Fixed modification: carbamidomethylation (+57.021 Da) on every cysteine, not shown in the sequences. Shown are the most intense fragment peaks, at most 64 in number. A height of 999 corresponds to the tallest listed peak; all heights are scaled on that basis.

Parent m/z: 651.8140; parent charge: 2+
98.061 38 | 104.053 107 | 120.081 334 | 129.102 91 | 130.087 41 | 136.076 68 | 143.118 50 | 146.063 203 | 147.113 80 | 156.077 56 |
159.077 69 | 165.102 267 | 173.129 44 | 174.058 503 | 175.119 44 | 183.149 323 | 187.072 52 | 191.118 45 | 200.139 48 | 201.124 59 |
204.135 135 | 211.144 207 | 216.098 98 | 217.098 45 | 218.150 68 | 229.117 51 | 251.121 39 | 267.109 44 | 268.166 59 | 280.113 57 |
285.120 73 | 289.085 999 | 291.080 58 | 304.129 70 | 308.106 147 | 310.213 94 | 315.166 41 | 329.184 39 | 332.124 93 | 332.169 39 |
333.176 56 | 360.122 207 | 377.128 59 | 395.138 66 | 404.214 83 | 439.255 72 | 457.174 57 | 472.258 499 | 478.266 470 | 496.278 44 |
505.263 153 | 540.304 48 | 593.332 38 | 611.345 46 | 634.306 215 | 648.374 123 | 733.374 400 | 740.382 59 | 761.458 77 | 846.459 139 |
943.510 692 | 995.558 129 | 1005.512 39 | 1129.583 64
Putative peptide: (ac)-MDAPIVETAEGK [99%]
Modified residues: acetylation on the N-terminus | Theoretical neutral mass: 1301.6173 Da | Bonds covered: 11 of 11 | Source protein: Carboxylic ester hydrolase (PSYICH_LOCUS9872, A0A9P0D123) | Residues: 1-12 | Residues the ladder does not order: none
Ions assigned:
98.061 38 "?" | 104.053 107 "M immonium" | 120.081 334 "?" | 129.102 91 "y1-H2O" | 130.087 41 "y1-NH3" | 136.076 68 "?" | 143.118 50 "?" | 146.063 203 "a1" | 147.113 80 "y1" | 156.077 56 "?" |
159.077 69 "int(DA-CO)" | 165.102 267 "?" | 173.129 44 "?" | 174.058 503 "b1" | 175.119 44 "?" | 183.149 323 "int(PI-CO)" | 187.072 52 "int(DA)" | 191.118 45 "?" | 200.139 48 "?" | 201.124 59 "int(VE-CO)" |
204.135 135 "y2" | 211.144 207 "int(PI)" | 216.098 98 "?" | 217.098 45 "?" | 218.150 68 "?" | 229.117 51 "int(VE)" | 251.121 39 "?" | 267.109 44 "?" | 268.166 59 "?" | 280.113 57 "?" |
285.120 73 "?" | 289.085 999 "b2" | 291.080 58 "?" | 304.129 70 "?" | 308.106 147 "?" | 310.213 94 "int(PIV)" | 315.166 41 "y3-H2O" | 329.184 39 "?" | 332.124 93 "a3" | 332.169 39 "?" |
333.176 56 "y3" | 360.122 207 "b3" | 377.128 59 "?" | 395.138 66 "?" | 404.214 83 "y4" | 439.255 72 "int(PIVE)" | 457.174 57 "b4" | 472.258 499 "y9^2" | 478.266 470 "?" | 496.278 44 "?" |
505.263 153 "y5" | 540.304 48 "int(PIVET)" | 593.332 38 "?" | 611.345 46 "int(PIVETA)" | 634.306 215 "y6" | 648.374 123 "?" | 733.374 400 "y7" | 740.382 59 "?" | 761.458 77 "?" | 846.459 139 "y8" |
943.510 692 "y9" | 995.558 129 "?" | 1005.512 39 "?" | 1129.583 64 "y11"

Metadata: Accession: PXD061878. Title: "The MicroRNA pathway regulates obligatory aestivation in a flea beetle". Organism: Psylliodes chrysocephalus. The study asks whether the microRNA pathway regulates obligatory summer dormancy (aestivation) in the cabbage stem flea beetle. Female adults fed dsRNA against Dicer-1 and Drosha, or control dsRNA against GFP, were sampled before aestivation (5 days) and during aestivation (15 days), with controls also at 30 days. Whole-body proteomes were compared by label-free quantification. Recorded for this sample: material: whole body, adult females (pool of 4). Cleaved with trypsin. The measurements used Q Exactive as the mass spectrometer and HCD for fragmentation.